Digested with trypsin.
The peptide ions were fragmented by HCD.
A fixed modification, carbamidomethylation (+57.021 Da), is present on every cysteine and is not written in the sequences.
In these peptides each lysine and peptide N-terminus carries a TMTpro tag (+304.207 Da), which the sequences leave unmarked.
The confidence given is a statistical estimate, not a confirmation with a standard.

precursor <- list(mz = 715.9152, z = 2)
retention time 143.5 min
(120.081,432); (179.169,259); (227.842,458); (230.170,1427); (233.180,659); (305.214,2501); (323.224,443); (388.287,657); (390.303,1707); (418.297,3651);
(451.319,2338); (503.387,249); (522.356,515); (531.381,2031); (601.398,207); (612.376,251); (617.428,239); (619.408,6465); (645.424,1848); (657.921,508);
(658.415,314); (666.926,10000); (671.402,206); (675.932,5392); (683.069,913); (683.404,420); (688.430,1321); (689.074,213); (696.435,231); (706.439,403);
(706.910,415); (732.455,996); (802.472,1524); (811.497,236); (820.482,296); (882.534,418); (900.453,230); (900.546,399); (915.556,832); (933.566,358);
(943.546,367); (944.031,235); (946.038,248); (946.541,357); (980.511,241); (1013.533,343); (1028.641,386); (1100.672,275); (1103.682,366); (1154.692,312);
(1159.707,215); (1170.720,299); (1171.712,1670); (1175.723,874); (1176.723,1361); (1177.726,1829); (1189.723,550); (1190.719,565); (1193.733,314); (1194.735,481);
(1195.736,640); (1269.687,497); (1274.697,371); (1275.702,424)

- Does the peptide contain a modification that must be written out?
  Yes. To report: phosphorylation on S4.

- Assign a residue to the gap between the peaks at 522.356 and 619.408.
  They sit 97.052 apart, and that matches proline (P) (residue mass 97.053).

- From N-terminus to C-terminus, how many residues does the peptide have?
  It has 7 residues.

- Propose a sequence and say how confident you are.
  LLNS(+79.97)PAK (99%)

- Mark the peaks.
  prec-H3PO4²⁺: 666.93
y3: 619.41
b1: 418.30
intact tag: 305.21
y1: 451.32
b2: 531.38
b3: 645.42
a1: 390.30
y5-H3PO4: 802.47
y4-H3PO4: 688.43
y6-H3PO4: 915.56
y2: 522.36
b6-H3PO4: 882.53
prec-H2O²⁺: 706.91
y6: 1013.53
a2: 503.39
b6: 980.51
a3: 617.43
b5-H3PO4: 811.50
y5: 900.45
y3-H2O: 601.40

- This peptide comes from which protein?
  DNA repair protein REV1 (REV1, Q9UBZ9), residues 1094 to 1100.

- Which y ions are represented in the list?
  y1, y2, y3, y5 and y6.

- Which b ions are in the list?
  b1, b2, b3 and b6.